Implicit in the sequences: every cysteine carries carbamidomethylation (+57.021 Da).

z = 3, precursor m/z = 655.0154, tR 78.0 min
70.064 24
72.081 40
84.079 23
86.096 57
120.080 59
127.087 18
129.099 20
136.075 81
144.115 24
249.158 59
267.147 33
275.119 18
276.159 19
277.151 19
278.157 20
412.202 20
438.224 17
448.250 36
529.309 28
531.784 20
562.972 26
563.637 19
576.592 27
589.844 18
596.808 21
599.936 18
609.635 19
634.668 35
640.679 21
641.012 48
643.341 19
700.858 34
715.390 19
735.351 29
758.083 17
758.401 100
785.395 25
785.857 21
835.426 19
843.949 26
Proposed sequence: YLK[Carbamyl]PNLEPDHIAPWVK
Estimated probability: 0.25
Precursor neutral mass: 1962.024 Da
Assigned peaks: 70.064 is imm(P), 72.081 is imm(V), 84.079 is imm(K-NH3), 86.096 is imm(L/I), 129.099 is y1-H2O, 136.075 is imm(Y), 249.158 is a2, 277.151 is b2, 448.250 is b3, 529.309 is y4, 531.784 is y9(2+), 700.858 is y12-H2O(2+), 758.401 is y13(2+), 835.426 is y14-NH3(2+), 843.949 is y14(2+)

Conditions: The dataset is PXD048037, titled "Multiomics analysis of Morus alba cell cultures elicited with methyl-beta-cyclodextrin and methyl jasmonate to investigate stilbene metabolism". Sample from Morus alba. The protease used was trypsin. The instrument in this experiment was 6550 iFunnel Q-TOF LC/MS; ions were fragmented by CID.